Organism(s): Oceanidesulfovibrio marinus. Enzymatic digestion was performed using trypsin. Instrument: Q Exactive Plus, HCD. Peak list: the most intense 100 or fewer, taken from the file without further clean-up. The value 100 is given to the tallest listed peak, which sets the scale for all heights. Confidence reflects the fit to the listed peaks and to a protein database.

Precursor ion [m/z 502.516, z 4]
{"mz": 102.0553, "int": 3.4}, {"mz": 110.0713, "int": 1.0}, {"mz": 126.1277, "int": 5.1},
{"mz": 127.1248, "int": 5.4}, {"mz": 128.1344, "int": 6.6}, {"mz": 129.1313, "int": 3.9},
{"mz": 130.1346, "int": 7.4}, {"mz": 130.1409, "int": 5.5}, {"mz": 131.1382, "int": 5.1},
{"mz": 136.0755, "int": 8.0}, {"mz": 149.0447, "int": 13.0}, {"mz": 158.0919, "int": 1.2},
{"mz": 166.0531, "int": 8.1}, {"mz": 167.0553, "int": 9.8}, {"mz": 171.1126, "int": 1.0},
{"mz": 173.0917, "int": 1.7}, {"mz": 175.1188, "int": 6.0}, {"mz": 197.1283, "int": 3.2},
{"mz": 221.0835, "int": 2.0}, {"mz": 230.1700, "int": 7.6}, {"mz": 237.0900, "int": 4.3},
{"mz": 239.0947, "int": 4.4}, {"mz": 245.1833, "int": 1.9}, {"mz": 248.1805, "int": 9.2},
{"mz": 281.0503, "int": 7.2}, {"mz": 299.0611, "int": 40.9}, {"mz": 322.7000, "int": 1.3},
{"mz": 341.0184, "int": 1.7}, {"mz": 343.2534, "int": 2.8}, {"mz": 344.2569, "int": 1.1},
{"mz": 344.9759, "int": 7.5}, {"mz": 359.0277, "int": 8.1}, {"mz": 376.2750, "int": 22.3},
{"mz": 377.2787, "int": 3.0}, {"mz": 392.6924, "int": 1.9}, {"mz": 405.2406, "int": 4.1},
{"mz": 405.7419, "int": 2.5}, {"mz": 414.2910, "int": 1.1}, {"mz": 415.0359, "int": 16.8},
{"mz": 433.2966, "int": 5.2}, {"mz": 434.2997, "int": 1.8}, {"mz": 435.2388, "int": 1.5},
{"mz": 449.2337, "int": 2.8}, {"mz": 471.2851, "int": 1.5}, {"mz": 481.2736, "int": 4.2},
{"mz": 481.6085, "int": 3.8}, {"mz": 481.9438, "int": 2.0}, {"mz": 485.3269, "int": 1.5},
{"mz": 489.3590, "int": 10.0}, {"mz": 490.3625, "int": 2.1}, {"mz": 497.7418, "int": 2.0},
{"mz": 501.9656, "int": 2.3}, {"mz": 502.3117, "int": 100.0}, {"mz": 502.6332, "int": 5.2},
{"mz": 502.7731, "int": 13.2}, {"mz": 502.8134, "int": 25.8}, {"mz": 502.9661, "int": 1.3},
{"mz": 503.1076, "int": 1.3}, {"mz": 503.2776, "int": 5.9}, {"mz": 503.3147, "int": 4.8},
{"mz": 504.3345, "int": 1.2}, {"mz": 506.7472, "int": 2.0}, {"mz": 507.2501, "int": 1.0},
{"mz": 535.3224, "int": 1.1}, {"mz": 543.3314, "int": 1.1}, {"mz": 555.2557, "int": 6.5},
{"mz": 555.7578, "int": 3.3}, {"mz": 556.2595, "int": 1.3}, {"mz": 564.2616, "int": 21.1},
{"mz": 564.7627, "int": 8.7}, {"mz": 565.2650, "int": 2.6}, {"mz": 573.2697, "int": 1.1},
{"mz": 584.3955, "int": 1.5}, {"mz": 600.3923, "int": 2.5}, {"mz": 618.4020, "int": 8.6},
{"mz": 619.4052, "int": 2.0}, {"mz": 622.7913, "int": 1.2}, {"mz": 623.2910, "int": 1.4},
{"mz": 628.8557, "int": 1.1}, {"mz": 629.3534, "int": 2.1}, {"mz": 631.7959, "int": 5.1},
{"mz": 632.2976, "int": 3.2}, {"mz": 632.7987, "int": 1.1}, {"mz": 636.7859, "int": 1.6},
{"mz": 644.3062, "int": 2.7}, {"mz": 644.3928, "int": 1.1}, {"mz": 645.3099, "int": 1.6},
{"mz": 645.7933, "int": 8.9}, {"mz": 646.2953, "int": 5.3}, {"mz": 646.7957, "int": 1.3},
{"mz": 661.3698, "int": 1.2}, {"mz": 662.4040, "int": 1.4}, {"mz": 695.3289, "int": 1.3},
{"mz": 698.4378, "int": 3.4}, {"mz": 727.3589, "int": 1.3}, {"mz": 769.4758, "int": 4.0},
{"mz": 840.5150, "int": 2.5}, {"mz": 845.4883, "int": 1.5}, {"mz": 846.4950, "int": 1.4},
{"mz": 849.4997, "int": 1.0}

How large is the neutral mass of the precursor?
2006.035 Da, the result of (m/z minus 1.00728) times 4.

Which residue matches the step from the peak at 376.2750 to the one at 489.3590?
The gap comes to 113.0840. The residue that fits is leucine or isoleucine (L/I), residue mass 113.0841.

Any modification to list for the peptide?
The answer is yes: a TMT 6/10/11-plex tag on the N-terminus and a TMT 6/10/11-plex tag on K14.

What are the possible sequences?
1. (tmt)-EGSSHGIDDYVELK(tmt): firm

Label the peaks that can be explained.
102.06 E immonium; 110.07 H immonium; 126.13 reporter ion; 127.12 reporter ion; 128.13 reporter ion; 129.13 reporter ion; 130.13 reporter ion; 130.14 reporter ion; 131.14 reporter ion; 136.08 Y immonium; 230.17 whole tag; 245.18 y2++; 376.28 y1+; 377.28 y1+ M+1; 392.69 b6++; 449.23 b7++; 489.36 y2+; 490.36 y2+ M+1; 497.74 b8-H2O++; 506.75 b8++; 507.25 b8++ M+1; 555.26 b9-H2O++; 555.76 b9-H2O++ M+1; 556.26 b9-H2O++ M+2; 564.26 b9++; 564.76 b9++ M+1; 565.27 b9++ M+2; 600.39 y3-H2O+; 618.40 y3+; 619.41 y3+ M+1; 636.79 b10-H2O++; 645.79 b10++; 646.30 b10++ M+1; 646.80 b10++ M+2; 695.33 b11++; 727.36 b5+

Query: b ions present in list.
b5, b6, b7, b8, b9, b10 and b11.

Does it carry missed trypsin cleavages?
None.

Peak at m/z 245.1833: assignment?
The signal at m/z 245.1833 is annotated y2++: the last 2 residues (LK), charge 2+.

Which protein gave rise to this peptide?
NAD-dependent succinate-semialdehyde dehydrogenase (E8L03_12725, A0ABX6NGP5), residues 463 to 476 (shared; other genes: 1).